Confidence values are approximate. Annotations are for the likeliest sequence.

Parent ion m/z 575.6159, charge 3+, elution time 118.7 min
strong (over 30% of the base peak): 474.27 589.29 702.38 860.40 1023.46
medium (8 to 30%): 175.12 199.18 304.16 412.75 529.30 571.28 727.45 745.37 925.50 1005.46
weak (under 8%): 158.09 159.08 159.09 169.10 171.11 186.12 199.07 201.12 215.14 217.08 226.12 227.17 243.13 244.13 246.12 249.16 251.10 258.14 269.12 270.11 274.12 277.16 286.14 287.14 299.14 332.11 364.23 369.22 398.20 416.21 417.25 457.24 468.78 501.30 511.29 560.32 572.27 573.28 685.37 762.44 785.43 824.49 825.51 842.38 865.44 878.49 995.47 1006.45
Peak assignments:
- y1+ +R, 175.12
- y2+ +E, 304.16
- y3+ +L, 417.25
- y4+ +G, 474.27
- y5+ +D, 589.29
- y6+ +L, 702.38
- y7+ +Y, 865.44
- b2+ +KG, 186.12
- b4+ +TE, 416.21
- b5+ +I, 529.30
- b7+ +TD, 745.37
- b8+ +D, 860.40
- b9+ +Y, 1023.46
- y1-NH3+, 158.09
- y2-NH3+, 287.14
- y4-NH3+, 457.24
- y5-H2O+, 571.28
- y5-NH3+, 572.27
- b2-NH3+, 169.10
- b4-H2O+, 398.20
- b5-H2O+, 511.29
- b9-H2O+, 1005.46
- a5+, 501.30
- a9+, 995.47
- int(GT), 159.08
- int(GL), 171.11
- int(TD-H2O), 199.07
- int(IT), 215.14
- int(TD), 217.08
- int(EI), 243.13
- int(YL-CO), 249.16
- int(YL), 277.16
- int(LDG), 286.14
- int(TDD), 332.11
Sequence: KGTEITDDYLDGLER
Confidence: 99%
Close rivals: nothing close
PTMs: none
Mass error: -0.3 ppm
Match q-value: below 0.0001
Source protein: DNA-directed RNA polymerase subunit beta (rpoB, Q51561)
Protein positions: 997-1011
Species: Pseudomonas aeruginosa
Observed mass: 1723.826 Da

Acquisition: This one is from Pseudomonas aeruginosa PAO1. Sample conditions: material: cells; medium: M9 minimal medium; time: 16 h (mid-log phase). Digestion: trypsin. Instrument | Q Exactive.